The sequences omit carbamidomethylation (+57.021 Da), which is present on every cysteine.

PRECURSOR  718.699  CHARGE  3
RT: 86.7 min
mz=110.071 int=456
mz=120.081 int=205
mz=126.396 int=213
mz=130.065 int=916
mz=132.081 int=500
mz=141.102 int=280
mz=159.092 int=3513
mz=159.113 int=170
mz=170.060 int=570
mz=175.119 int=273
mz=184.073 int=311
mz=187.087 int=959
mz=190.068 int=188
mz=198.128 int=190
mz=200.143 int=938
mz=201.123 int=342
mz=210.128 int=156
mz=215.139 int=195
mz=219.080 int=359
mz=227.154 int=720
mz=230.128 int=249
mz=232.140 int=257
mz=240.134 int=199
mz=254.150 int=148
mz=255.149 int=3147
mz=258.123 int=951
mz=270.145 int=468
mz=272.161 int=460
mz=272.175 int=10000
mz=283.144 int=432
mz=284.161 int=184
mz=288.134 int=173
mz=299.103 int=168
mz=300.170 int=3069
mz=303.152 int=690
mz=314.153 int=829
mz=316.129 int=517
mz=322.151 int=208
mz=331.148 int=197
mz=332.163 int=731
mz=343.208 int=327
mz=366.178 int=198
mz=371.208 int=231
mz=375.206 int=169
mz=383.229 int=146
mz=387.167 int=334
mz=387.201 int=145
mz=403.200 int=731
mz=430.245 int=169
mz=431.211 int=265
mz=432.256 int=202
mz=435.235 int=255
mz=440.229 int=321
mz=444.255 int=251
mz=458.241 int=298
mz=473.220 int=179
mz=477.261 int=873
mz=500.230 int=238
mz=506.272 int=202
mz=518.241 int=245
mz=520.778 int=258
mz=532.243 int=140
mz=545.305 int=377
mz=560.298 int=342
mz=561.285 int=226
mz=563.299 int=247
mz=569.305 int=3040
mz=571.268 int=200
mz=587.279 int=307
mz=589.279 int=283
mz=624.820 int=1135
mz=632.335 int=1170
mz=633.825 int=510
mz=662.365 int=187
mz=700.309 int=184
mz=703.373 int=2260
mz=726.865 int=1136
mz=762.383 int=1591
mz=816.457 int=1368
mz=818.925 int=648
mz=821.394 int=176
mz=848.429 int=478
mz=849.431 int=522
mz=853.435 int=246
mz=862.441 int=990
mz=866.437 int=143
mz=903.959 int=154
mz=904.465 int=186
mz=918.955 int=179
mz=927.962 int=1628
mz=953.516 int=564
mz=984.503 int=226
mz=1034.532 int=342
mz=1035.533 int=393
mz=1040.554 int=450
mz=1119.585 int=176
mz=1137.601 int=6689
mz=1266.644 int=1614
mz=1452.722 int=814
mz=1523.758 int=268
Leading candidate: WIMSLAWEPSHLASTTAPR
Confidence: 99%
Modified residues: none
Matched intensity: 62%
Bonds covered: 17 of 18
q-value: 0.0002
Protein: Notchless-like WD40 repeat-containing protein (A0A0F7SIP1)
Residues: 253-271
Protein's organism: Phaffia rhodozyma
Peak assignments: {"175.119": "y1+", "343.208": "y3+", "444.255": "y4+", "545.305": "y5+", "632.335": "y6+", "703.373": "y7+", "816.457": "y8+", "953.516": "y9+", "477.261": "y9++", "1040.554": "y10+", "520.778": "y10++", "1137.601": "y11+", "569.305": "y11++", "1266.644": "y12+", "633.825": "y12++", "1452.722": "y13+", "726.865": "y13++", "1523.758": "y14+", "762.383": "y14++", "818.925": "y15++", "862.441": "y16++", "927.962": "y17++", "984.503": "y18++", "300.170": "b2+", "431.211": "b3+", "518.241": "b4+", "1119.585": "y11-H2O+", "560.298": "y11-H2O++", "624.820": "y12-H2O++", "853.435": "y16-H2O++", "918.955": "y17-H2O++", "500.230": "b4-H2O+", "201.123": "internal SL", "219.080": "internal MS", "230.128": "internal AW-CO", "254.150": "internal SLA-H2O", "258.123": "internal AW", "270.145": "internal TAP", "272.161": "internal SLA", "288.134": "internal WE-CO", "314.153": "internal IMS-H2O", "316.129": "internal WE", "322.151": "internal PSH", "332.163": "internal IMS", "371.208": "internal LAW", "387.167": "internal AWE", "403.200": "internal MSLA", "435.235": "internal PSHL", "458.241": "internal SLAW", "506.272": "internal PSHLA", "110.071": "H immonium", "159.092": "W immonium"}

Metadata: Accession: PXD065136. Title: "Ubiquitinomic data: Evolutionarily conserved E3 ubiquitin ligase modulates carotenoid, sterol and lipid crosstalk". Sample species: Phaffia rhodozyma. Recorded for this sample: strain: CBS 6938; genotype: wild type; material: cells; time: 12 h culture; extract: K-ε-GG ubiquitin remnant peptide enrichment. Proteins were digested with trypsin. Acquisition: HCD on Q Exactive HF-X.